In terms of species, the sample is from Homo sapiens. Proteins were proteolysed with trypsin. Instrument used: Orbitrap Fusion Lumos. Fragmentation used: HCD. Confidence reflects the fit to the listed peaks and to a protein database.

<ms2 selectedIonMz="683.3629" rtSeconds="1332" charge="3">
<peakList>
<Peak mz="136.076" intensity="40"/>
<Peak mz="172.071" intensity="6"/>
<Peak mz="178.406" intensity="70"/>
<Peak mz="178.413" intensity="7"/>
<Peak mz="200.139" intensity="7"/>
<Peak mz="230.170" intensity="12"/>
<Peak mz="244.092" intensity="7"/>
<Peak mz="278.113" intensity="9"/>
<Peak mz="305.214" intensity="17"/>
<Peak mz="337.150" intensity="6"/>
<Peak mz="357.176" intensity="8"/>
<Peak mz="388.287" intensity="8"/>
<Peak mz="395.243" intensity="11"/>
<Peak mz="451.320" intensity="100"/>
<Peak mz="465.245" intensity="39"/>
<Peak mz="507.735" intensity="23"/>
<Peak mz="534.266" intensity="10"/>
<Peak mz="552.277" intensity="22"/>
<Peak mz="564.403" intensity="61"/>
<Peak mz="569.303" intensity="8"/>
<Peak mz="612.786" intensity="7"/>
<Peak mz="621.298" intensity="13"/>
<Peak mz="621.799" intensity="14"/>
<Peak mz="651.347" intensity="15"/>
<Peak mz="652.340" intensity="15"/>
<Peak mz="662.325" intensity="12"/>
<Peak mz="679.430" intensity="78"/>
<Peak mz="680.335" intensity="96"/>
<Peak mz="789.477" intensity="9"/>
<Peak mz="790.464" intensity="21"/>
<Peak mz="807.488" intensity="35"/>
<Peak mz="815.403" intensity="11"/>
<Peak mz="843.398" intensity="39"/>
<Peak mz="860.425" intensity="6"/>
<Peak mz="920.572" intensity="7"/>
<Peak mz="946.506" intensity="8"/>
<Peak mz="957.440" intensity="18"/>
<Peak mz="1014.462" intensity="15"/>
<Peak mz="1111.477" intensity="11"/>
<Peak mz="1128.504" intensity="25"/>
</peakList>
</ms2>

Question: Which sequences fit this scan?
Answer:
1. (tmtpro)-C(cam)SQYNGNLQDLK(tmtpro) [firm, 99%]

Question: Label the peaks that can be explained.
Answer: 136.08 is immonium Y, 172.07 is internal NG, 244.09 is internal QD, 278.11 is internal YN, 305.21 is cleaved tag, 357.18 is internal LQD, 395.24 is y4-H2O++, 451.32 is y1+, 465.25 is b1+, 534.27 is b2-H2O+, 552.28 is b2+, 564.40 is y2+, 652.34 is a3+, 662.33 is b3-H2O+, 679.43 is y3+, 680.34 is b3+, 789.48 is y4-H2O+, 790.46 is y4-NH3+, 807.49 is y4+, 815.40 is a4+, 843.40 is b4+, 920.57 is y5+, 957.44 is b5+, 1014.46 is b6+, 1111.48 is b7-NH3+, 1128.50 is b7+

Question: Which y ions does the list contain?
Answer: y1, y2, y3, y4 and y5.

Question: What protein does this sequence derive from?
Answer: Cold shock domain-containing protein E1 (CSDE1, O75534), residues 53 to 64.

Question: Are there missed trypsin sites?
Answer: Count: 0.